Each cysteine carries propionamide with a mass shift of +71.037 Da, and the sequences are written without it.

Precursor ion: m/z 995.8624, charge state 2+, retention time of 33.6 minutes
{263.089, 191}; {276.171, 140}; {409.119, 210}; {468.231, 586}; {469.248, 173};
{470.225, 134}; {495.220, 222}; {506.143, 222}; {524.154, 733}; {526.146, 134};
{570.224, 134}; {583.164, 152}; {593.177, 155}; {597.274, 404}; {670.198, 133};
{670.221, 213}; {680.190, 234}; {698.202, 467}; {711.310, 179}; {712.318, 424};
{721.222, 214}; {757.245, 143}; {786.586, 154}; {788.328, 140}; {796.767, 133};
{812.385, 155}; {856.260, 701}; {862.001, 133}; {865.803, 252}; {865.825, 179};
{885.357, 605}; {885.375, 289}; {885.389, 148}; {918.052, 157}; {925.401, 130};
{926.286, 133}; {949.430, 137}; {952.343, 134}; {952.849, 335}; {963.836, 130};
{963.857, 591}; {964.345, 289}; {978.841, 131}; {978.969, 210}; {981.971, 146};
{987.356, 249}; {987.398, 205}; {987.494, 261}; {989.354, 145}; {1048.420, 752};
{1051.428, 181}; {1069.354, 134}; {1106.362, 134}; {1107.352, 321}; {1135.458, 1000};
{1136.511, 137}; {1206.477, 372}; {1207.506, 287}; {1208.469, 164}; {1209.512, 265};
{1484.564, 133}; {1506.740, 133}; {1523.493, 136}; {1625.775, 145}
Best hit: SCM[Oxidation]DCSASYCNECFK
How sure: secure
Not ruled out: nothing close
Elemental formula: C78H119N21O30S5
Theoretical neutral mass: 1989.7035 Da
Precursor mass error: +3.4 ppm
Bonds covered: 11 of 14
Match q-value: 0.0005
Source protein: E3 ubiquitin-protein ligase TRIM36 (TRIM36, Q9NQ86)
Protein's organism: Homo sapiens
Observed mass: 1989.710 Da
Residues the ladder does not order: C2-M3, C13-K15
Annotation: y2-H2O (276.171), b3 (409.119), y3 (468.231), b4-H2O (506.143), b4 (524.154), y4 (597.274), a5 (670.198), b5-H2O (680.190), b5 (698.202), y5 (711.310), b7 (856.260), y6 (885.357), y14²⁺ (952.343), precursor-CH4SO²⁺ (963.857), precursor-NH3²⁺ (987.356), y7 (1048.420), b9 (1106.362), y8 (1135.458), y9 (1206.477), b12 (1523.493)

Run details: The sample is from Homo sapiens. Conditions of this sample: material: cerebral cortex; clinical group: chronic traumatic encephalopathy; extract: sarkosyl-insoluble fraction. Proteins were cut into peptides with trypsin. Acquisition was done on timsTOF Pro.